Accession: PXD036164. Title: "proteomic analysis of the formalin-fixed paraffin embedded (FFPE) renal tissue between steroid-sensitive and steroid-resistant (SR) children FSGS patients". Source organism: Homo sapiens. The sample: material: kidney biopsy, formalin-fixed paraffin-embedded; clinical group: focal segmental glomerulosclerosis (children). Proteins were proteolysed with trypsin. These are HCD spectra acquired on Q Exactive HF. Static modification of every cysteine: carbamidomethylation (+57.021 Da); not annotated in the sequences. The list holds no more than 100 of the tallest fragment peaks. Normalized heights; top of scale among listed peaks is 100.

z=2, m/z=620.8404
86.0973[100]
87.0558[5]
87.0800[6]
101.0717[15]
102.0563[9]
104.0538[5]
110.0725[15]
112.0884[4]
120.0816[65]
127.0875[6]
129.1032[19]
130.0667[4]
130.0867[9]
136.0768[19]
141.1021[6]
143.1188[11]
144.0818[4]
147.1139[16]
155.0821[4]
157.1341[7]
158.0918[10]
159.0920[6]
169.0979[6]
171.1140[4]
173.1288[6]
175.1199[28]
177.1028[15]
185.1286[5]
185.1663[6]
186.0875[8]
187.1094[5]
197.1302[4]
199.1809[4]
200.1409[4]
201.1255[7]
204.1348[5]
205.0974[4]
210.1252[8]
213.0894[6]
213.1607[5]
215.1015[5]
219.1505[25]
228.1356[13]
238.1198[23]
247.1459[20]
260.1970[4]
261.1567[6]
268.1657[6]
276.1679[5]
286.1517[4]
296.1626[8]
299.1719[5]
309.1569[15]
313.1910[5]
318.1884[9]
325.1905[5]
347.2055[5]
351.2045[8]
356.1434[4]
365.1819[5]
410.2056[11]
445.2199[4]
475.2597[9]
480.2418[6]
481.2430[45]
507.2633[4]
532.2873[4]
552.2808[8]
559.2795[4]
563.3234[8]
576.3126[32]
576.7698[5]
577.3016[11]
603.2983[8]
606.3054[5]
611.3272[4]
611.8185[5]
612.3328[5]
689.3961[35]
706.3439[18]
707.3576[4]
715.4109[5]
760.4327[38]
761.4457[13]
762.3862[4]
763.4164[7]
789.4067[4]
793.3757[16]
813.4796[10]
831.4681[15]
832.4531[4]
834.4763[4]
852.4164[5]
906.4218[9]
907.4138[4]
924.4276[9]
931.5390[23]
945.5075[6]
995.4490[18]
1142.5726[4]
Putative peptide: [Gln->pyro-Glu]-QAINAALTQATR
Probability: 0.99
Also possible: none close
Modified residues: cyclisation to pyroglutamate on the N-terminus; Elemental formula: C52H89N17O18; Explained intensity: 36%; Cleavages seen: 9 of 11; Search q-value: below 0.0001; Organism: Homo sapiens; Measured neutral mass: 1239.666 Da
Peak labels: imm L/I 86.0973; imm N 87.0558; imm Q 101.0717; imm R-NH3 112.0884; a2 155.0821; y1-NH3 158.0918; y1 175.1199; a3 268.1657; y2 276.1679; b3 296.1626; internal AIN 299.1719; y3 347.2055; b4 410.2056; y4 475.2597; b5 481.2430; b6 552.2808; y5 576.3126; y6 689.3961; y7 760.4327; y8 831.4681; y9 945.5075
Likely interfering peptide: VFAMSPEEFGK, 2+, precursor 621.30. Ions: y1 147.1139; y2 204.1348; b2 247.1459; y3 351.2045; y6 706.3439; y7 793.3757; y9 995.4490